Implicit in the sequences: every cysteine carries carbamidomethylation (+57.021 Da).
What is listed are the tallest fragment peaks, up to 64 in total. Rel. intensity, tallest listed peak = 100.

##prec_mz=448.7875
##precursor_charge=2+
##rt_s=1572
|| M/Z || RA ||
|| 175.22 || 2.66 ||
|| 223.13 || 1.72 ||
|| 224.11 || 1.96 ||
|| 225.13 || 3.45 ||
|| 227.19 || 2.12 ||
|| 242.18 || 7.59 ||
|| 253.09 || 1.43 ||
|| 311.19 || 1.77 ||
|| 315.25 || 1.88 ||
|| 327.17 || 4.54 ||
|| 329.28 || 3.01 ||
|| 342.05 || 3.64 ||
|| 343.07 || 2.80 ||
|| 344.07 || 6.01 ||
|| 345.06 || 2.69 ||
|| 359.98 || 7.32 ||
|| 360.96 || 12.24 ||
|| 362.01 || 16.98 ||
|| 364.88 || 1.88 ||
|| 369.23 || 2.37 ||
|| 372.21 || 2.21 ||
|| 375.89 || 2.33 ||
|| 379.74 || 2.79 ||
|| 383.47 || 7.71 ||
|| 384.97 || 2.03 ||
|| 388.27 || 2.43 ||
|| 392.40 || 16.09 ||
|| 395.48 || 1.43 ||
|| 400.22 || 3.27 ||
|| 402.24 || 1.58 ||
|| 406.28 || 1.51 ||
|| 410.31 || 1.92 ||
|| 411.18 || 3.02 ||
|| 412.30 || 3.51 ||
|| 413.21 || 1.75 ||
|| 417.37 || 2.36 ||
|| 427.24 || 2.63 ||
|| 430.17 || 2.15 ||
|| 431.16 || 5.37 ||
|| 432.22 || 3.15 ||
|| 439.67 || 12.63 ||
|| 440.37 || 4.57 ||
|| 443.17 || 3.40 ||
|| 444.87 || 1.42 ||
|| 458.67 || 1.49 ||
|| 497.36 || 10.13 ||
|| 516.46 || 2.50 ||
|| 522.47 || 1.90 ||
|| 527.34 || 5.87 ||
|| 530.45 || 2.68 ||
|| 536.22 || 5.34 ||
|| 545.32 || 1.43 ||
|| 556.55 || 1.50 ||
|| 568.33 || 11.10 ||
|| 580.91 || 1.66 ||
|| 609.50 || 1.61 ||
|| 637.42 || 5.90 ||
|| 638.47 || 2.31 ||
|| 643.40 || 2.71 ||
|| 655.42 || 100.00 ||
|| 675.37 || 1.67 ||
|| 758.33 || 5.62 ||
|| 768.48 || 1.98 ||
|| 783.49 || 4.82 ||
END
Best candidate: LKSAPRPK
Probability: 99%
Precursor mass error: +0.1 ppm
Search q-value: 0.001
Species: Pogona vitticeps
Peak identities:
- y4, 497.36
- y5, 568.33
- y6, 655.42
- y7, 783.49
- y7++, 392.40
- b2, 242.18
- b3, 329.28
- y2-NH3, 227.19
- y6-H2O, 637.42
- b2-NH3, 225.13
- prec-H2O++, 439.67
- y6-H2O isotope, 638.47

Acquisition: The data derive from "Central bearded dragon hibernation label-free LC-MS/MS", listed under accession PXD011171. The material is from Pogona vitticeps. The protease used was trypsin. The measurements were made on Orbitrap Fusion Lumos. Low-resolution MS/MS; allow 0.5 m/z on fragment masses.